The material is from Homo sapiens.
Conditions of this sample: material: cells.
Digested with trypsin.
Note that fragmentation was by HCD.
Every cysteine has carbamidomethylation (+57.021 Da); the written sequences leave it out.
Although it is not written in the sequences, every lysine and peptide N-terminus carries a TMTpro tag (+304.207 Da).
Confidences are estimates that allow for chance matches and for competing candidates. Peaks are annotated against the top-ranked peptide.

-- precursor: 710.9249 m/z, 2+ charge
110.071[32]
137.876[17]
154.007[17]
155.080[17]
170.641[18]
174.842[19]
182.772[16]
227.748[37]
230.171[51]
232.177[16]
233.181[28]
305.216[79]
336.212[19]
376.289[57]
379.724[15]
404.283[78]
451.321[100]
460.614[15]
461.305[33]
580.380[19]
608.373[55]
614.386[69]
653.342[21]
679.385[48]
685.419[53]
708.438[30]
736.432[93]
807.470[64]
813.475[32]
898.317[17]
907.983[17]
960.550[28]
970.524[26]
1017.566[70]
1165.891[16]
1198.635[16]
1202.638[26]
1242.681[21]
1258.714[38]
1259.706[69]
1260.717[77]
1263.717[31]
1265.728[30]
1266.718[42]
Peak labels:
y1 +K	451.321
y2 +Y	614.386
y3 +A	685.419
y4 +Q	813.475
y5 +F	960.550
y6 +G	1017.566
b1 +V	404.283
b2 +G	461.305
b3 +F	608.373
b4 +Q	736.432
b5 +A	807.470
b6 +Y	970.524
a1	376.289
a3	580.380
a4	708.438
whole tag	305.216
First choice: VGFQAYK
Confidence: very high
Molecular formula: C55[13C]14H107N11[15N]4O16; Theoretical neutral mass: 1419.8371 Da; Error: -1.3 ppm; Source protein: ATP-binding cassette sub-family C member 4 (ABCC4, O15439); Location: 696-702; Neutral mass: 1419.835 Da; Stretches of unproven order: none